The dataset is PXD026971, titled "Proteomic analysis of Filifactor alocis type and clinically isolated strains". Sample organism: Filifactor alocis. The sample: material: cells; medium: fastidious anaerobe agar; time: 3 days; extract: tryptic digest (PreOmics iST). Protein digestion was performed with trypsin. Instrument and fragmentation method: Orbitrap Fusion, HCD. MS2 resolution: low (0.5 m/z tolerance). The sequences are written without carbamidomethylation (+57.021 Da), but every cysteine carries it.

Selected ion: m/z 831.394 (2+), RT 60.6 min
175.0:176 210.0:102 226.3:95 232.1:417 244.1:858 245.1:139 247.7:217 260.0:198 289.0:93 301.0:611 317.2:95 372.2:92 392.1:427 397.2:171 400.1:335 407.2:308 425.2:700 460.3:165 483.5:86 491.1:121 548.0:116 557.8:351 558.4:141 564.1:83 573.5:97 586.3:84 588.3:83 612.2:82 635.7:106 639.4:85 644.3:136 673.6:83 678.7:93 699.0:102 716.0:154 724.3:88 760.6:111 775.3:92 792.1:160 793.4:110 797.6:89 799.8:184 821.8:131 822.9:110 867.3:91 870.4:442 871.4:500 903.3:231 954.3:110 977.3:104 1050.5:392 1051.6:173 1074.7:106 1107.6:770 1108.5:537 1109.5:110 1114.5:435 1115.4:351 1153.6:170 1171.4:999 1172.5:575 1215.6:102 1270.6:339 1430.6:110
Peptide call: ACCVGPM(ox)PEAIVSVR
Confidence: 0.99
Molecular formula: C68H116N20O22S3; Intensity explained: 40%; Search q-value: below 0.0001; Protein: Flavin reductase-like protein (HMPREF0389_01506, D6GTR7); Protein positions: 19-33; Order not shown by the fragments: A1-C2, P6-M7, P8-E9, V12-V14
Peak annotations: 175.0 [y(1)] | 232.1 [b(2)] | 392.1 [b(3)] | 460.3 [y(4)] | 491.1 [b(4)] | 548.0 [b(5)] | 557.8 [y(10)^2] | 573.5 [y(5)] | 586.3 [y(11)^2] | 635.7 [y(12)^2] | 644.3 [y(6)] | 716.0 [y(13)^2] | 792.1 [b(7)] | 870.4 [y(8)] | 1114.5 [y(10)] | 1115.4 [y(10) 13C] | 1153.6 [y(11)-18] | 1171.4 [y(11)] | 1172.5 [y(11) 13C] | 1270.6 [y(12)] | 1430.6 [y(13)]